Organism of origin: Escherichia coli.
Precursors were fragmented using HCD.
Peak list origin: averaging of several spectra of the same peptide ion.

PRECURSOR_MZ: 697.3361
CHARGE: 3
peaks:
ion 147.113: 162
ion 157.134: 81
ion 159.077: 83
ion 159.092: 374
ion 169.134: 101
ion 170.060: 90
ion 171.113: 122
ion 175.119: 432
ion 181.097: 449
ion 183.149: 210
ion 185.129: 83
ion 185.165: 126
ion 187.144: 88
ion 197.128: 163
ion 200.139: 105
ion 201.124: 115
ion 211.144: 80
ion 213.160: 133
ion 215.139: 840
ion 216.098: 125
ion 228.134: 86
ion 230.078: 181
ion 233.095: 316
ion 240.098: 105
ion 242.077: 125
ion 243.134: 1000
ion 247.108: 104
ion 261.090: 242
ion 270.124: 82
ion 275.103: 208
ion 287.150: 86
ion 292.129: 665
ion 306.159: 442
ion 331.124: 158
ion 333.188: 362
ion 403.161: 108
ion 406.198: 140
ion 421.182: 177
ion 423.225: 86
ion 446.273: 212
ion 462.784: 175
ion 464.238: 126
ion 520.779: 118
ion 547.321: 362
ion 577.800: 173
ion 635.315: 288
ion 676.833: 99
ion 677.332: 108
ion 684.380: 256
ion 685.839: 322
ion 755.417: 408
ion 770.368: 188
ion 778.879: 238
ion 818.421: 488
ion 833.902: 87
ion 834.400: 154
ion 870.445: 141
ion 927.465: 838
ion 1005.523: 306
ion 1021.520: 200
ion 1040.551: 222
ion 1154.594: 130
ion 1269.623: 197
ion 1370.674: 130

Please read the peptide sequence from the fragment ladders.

Precursor at m/z 697.3361 and 3+, hence neutral mass 2088.986 Da.

y series (read from the C-terminus; start 19.018, water plus a proton):
y1 175.119: +156.101 = R
y3 333.188: +158.069 = maybe A + S, or G + T; order not shown
y4 446.273: +113.085 = L/I
y5 547.321: +101.048 = T
y6 684.380: +137.059 = H
y7 755.417: +71.037 = A
y8 870.445: +115.028 = D
y9 927.465: +57.020 = G
y10 1040.551: +113.086 = L/I
y11 1154.594: +114.043 = N
y12 1269.623: +115.029 = a mass that would fit D
y13 1370.674: +101.051 = T
The whole peptide (MH+) lies 719.32 above the last y ion, matching an unread stretch

Beginning at a proton (1.007), read the b ions from the N-terminus:
b2 243.134: +242.127 = maybe E + L/I, or K + N; order not shown
b3 406.198: +163.064 = Y

Joining the ladders at b 406.198 and y 1370.674: 314.13 = maybe Q + W; order not shown

Combined: <gap 242.127>Y<gap 314.13>T<gap 115.029>NLGDAHTL<gap 158.069>R. These steps give only the mass of each gap. Mass does not tell L from I, so L stands for either.

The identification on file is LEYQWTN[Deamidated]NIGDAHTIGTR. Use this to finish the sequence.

The gap of 242.127 is LE, calculated 242.127.
The gap of 314.13 is QW, calculated 314.138.
The gap of 115.029 is N[Deamidated], calculated 115.027.
The gap of 158.069 is GT, calculated 158.069.
The peptide's calculated mass is 2088.986 Da.

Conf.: probable
Matched peaks: 243.134 = b2 | 215.139 = a2 | 927.465 = y9 | 292.129 = int(YQ) | 175.119 = y1 | 755.417 = y7 | 159.092 = immonium W | 547.321 = y5 | 333.188 = y3 | 685.839 = y13²⁺ | 635.315 = y12²⁺ | 684.380 = y6 | 778.879 = y14²⁺ | 1040.551 = y10 | 446.273 = y4 | 1269.623 = y12 | 770.368 = y14-NH3²⁺ | 230.078 = int(N[Deamidated]N) | 577.800 = y11²⁺ | 331.124 = int(TN[Deamidated]N) | 834.400 = y15-NH3²⁺ | 870.445 = y8 | 406.198 = b3 | 1154.594 = y11 | 1370.674 = y13 | 464.238 = y9²⁺ | 171.113 = int(IG) | 520.779 = y10²⁺ | 677.332 = y13-H2O²⁺ isotope | 403.161 = int(WTN[Deamidated]) | 200.139 = int(NI-CO) | 676.833 = y13-H2O²⁺ | 833.902 = y15-H2O²⁺ | 228.134 = int(NI) | 159.077 = int(GT)